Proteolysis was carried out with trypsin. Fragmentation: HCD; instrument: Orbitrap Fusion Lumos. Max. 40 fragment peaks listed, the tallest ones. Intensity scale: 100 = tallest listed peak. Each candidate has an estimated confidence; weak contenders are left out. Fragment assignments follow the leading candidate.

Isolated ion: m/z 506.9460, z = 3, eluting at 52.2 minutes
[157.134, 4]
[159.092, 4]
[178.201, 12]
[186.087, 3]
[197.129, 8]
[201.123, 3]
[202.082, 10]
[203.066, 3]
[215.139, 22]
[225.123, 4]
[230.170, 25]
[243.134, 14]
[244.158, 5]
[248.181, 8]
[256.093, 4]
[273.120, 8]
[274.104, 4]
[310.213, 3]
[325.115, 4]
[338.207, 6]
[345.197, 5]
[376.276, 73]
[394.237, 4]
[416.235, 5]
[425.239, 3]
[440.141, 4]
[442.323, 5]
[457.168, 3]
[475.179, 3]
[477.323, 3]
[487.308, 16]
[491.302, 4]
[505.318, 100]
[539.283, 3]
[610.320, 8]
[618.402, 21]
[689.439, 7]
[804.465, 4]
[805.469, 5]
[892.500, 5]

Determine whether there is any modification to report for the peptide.
Yes, the peptide has a TMT 6/10/11-plex tag on K12.

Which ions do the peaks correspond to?
376.276 is y_1, 505.318 is y_2, 618.402 is y_3, 689.439 is y_4, 804.465 is y_5, 243.134 is b_2, 487.308 is y_2-18, 244.158 is y_2-18^2, 225.123 is b_2-18, 338.207 is b_3-18, 425.239 is b_4-18, 539.283 is b_5-18, 610.320 is b_6-18, 215.139 is a_2, 186.087 is int(NA), 201.123 is int(IS), 202.082 is int(SN), 203.066 is int(SD), 256.093 is int(ASD-18), 273.120 is int(SNA), 274.104 is int(ASD), 230.170 is cleaved tag

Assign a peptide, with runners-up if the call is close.
ELISNASDALEK[+229.1629] (high, 99%)

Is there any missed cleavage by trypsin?
No.

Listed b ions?
b2.

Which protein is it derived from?
Heat shock protein 75 kDa, mitochondrial (Trap1, Q9CQN1), residues 117 to 128.

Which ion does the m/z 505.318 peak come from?
Ion y_2 is the peak at m/z 505.318: the last 2 residues (EK), charge 1+.